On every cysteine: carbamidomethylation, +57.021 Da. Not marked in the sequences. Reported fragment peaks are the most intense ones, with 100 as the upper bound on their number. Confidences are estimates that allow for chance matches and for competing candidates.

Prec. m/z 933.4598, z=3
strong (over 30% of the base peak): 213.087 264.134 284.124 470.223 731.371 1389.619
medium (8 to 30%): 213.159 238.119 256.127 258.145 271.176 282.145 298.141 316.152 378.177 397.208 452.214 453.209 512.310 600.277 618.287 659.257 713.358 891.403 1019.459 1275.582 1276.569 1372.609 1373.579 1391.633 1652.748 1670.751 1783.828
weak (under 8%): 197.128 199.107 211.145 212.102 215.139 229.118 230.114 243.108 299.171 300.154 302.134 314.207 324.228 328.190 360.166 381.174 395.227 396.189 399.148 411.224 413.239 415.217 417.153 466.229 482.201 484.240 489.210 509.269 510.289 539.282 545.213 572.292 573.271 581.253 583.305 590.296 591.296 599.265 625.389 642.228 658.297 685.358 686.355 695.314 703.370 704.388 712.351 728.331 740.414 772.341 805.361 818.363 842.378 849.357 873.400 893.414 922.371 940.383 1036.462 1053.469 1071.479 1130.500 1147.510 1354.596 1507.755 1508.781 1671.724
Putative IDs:
* AGGLGDFICQQQNPTTIVIDSLPDAPA (confidence 90%)
Modifications: only the fixed ones
Chemical formula: C121H192N32O42S
Calculated monoisotopic mass: 2797.3593 Da
Share of listed intensity explained: 59%
Backbone bonds with an ion: 11 of 26
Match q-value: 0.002
Species: Verticillium dahliae
Termini: one end was not made by the enzyme
Order not shown by the fragments: A1-L4, G5-F7, P14-S21, P23-D24, A25-A27
Fragment assignments:
m/z 258.15: y3
m/z 271.18: a4
m/z 282.15: int. PTT-H2O
m/z 284.12: int. PDA
m/z 298.14: int. IDS-H2O
m/z 299.17: b4
m/z 300.15: int. PTT
m/z 314.21: int. TIV
m/z 316.15: int. IDS
m/z 381.17: int. PDAP
m/z 397.21: int. LPDA
m/z 413.24: int. PTTI
m/z 415.22: int. VIDS
m/z 417.15: int. CQQ
m/z 452.21: y5-H2O
m/z 453.21: b6-H2O
m/z 470.22: y5
m/z 512.31: int. PTTIV
m/z 545.21: int. CQQQ
m/z 583.31: y6
m/z 590.30: a7
m/z 600.28: b7-H2O
m/z 618.29: b7
m/z 625.39: int. PTTIVI
m/z 713.36: b8-H2O
m/z 731.37: b8
m/z 873.40: b9-H2O
m/z 891.40: b9
m/z 1019.46: b10
m/z 1130.50: b11-NH3
m/z 1147.51: b11
m/z 1275.58: b12
m/z 1389.62: b13
m/z 1670.75: b16-H2O
m/z 1671.72: b16-NH3
m/z 1783.83: b17-H2O

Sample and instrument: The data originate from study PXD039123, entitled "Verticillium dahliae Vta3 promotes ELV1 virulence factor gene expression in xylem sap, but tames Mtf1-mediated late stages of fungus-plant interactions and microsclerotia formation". Organism: Verticillium dahliae JR2. Conditions of this sample: strain: JR2; material: mycelium; medium: potato dextrose medium; time: 5 days growth; extract: GFP-Trap pull-down eluate. The protease used was trypsin. Recorded on Q Exactive HF. Charge deconvolution was applied to those fragments whose charge was readable.